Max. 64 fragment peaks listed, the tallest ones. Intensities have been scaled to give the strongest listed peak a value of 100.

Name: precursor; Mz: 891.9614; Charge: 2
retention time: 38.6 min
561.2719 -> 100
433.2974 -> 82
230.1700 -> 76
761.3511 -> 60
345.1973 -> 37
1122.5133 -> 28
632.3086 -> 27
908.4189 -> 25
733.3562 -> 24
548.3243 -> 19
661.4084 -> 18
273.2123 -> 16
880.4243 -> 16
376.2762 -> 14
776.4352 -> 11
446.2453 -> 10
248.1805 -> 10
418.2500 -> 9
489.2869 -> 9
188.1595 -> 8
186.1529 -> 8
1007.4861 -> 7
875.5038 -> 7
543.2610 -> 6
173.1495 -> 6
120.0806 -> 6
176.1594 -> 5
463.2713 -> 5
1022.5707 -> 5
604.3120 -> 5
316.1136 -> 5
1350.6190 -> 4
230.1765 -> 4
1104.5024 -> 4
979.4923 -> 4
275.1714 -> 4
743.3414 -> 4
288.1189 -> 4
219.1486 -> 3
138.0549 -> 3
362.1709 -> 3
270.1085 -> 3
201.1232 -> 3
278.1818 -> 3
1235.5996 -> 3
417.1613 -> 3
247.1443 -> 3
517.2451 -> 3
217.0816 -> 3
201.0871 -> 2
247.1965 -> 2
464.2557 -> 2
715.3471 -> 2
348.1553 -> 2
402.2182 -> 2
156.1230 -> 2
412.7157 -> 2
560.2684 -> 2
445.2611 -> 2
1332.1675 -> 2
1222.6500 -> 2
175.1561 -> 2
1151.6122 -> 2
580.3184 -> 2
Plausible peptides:
#1 [+229.1629]-DTDAEFVDIDGK[+229.1629]	0.99
Formula: C72[13C]8H125N15[15N]2O28; Calculated monoisotopic mass: 1781.9089 Da; Precursor mass error: -0.4 ppm; Share of listed intensity explained: 85%; Backbone bonds with an ion: 11 of 11; Precursor neutral mass: 1781.908 Da; Stretches of unproven order: none
Explained peaks:
ion	m/z
F immonium	120.0806
internal AE	201.0871
internal TD	217.0816
internal FV-CO	219.1486
whole tag	230.1700
internal FV	247.1443
internal TDA-H2O	270.1085
internal TDA	288.1189
internal DAE	316.1136
b1	345.1973
internal AEF	348.1553
internal FVD	362.1709
y1	376.2762
internal TDAE	417.1613
a2	418.2500
y2	433.2974
b2	446.2453
b3-H2O	543.2610
y3	548.3243
b3	561.2719
a4	604.3120
b4	632.3086
y4	661.4084
a5	733.3562
b5-H2O	743.3414
b5	761.3511
y5	776.4352
y6	875.5038
a6	880.4243
b6	908.4189
a7	979.4923
b7	1007.4861
y7	1022.5707
b8-H2O	1104.5024
b8	1122.5133
y8	1151.6122
y9	1222.6500
b9	1235.5996
b10	1350.6190

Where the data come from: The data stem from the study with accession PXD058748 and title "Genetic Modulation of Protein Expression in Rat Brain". Origin (species): Rattus norvegicus. Conditions of this sample: material: whole brain. Digestion of the proteins employed trypsin. Note that the data were acquired on Orbitrap Fusion with HCD fragmentation.